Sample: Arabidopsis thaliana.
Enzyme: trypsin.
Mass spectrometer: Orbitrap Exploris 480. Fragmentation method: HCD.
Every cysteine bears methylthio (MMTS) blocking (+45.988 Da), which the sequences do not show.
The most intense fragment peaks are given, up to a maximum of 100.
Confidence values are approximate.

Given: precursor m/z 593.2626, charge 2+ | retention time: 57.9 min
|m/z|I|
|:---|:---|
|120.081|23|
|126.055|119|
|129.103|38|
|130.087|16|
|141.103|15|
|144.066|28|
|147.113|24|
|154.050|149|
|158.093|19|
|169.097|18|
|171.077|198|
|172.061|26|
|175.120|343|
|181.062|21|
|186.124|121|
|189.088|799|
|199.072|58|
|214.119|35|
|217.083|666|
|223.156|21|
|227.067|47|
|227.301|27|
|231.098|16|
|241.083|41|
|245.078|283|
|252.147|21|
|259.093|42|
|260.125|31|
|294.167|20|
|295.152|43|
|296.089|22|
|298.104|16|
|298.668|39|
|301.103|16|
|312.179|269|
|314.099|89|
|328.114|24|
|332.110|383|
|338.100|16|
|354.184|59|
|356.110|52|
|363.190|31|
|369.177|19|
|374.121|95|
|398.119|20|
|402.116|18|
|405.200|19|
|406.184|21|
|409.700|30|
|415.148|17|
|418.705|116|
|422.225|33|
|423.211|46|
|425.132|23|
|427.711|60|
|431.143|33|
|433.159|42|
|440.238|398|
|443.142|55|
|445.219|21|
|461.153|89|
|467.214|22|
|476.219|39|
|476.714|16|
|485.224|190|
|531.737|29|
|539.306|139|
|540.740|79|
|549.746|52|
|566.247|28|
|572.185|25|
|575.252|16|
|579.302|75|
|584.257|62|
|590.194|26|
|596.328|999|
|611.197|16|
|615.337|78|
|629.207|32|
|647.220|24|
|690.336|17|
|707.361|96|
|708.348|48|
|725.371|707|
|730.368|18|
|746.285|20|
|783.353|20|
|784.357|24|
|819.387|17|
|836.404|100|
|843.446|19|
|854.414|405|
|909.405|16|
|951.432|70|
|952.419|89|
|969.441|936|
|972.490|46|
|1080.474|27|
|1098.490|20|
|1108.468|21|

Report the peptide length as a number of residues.
Length: 10 residues.

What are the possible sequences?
{"SEDEEGVQHR": "very high, 99%"}

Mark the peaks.
175.12 (y1 +R); 312.18 (y2 +H); 440.24 (y3 +Q); 539.31 (y4 +V); 596.33 (y5 +G); 298.67 (y5++); 725.37 (y6 +E); 363.19 (y6++); 854.41 (y7 +E); 427.71 (y7++); 969.44 (y8 +D); 485.22 (y8++); 1098.49 (y9 +E); 549.75 (y9++); 217.08 (b2 +SE); 332.11 (b3 +D); 461.15 (b4 +E); 590.19 (b5 +E); 647.22 (b6 +G); 746.29 (b7 +V); 158.09 (y1-NH3); 294.17 (y2-H2O); 295.15 (y2-NH3); 422.23 (y3-H2O); 423.21 (y3-NH3); 579.30 (y5-NH3); 707.36 (y6-H2O); 708.35 (y6-NH3); 354.18 (y6-H2O++); 836.40 (y7-H2O); 418.71 (y7-H2O++); 951.43 (y8-H2O); 952.42 (y8-NH3); 476.22 (y8-H2O++); 476.71 (y8-NH3++); 1080.47 (y9-H2O); 540.74 (y9-H2O++); 199.07 (b2-H2O); 314.10 (b3-H2O); 443.14 (b4-H2O); 572.19 (b5-H2O); 629.21 (b6-H2O); 189.09 (a2); 433.16 (a4); 584.26 (prec-H2O++); 227.07 (ED-H2O internal); 231.10 (EE-CO internal); 241.08 (EE-H2O internal); 245.08 (ED internal); 259.09 (EE internal); 356.11 (EDE-H2O internal); 374.12 (EDE internal); 431.14 (DEEG internal)